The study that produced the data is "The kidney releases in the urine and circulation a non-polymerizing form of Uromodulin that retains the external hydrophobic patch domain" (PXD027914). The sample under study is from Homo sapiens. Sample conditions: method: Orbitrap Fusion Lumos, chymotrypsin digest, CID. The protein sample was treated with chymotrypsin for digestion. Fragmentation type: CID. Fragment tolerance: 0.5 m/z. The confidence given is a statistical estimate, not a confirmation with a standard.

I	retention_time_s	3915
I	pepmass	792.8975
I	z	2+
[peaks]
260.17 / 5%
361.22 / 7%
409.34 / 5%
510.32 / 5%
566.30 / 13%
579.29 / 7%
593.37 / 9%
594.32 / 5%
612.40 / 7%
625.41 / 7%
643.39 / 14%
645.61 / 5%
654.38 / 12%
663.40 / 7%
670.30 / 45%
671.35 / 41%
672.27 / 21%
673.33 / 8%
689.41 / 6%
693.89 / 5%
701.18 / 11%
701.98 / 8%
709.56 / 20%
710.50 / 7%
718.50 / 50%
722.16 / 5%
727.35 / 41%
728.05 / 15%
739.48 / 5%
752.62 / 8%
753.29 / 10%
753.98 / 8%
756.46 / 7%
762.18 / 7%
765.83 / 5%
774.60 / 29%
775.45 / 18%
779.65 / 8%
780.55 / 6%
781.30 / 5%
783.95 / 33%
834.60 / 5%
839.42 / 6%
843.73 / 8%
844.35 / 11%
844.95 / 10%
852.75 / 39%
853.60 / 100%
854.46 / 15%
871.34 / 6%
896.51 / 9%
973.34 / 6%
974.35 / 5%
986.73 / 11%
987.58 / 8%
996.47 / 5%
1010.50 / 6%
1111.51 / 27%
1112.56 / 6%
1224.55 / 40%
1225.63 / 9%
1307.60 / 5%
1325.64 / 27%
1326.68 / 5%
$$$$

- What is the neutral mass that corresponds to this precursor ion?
  1583.780 Da = 2 × (m/z − 1.00728).

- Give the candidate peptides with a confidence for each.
  ATETASQGHLDLTQL [very high]

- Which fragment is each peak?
  260.17 is y2 | 361.22 is y3 | 689.41 is b7 | 727.35 is b14^2 | 783.95 is precursor-H2O^2 | 839.42 is y7 | 896.51 is y8 | 996.47 is b10 | 1111.51 is b11 or y10 | 1224.55 is b12 | 1225.63 is b12 13C | 1307.60 is b13-H2O | 1325.64 is b13 | 1326.68 is b13 13C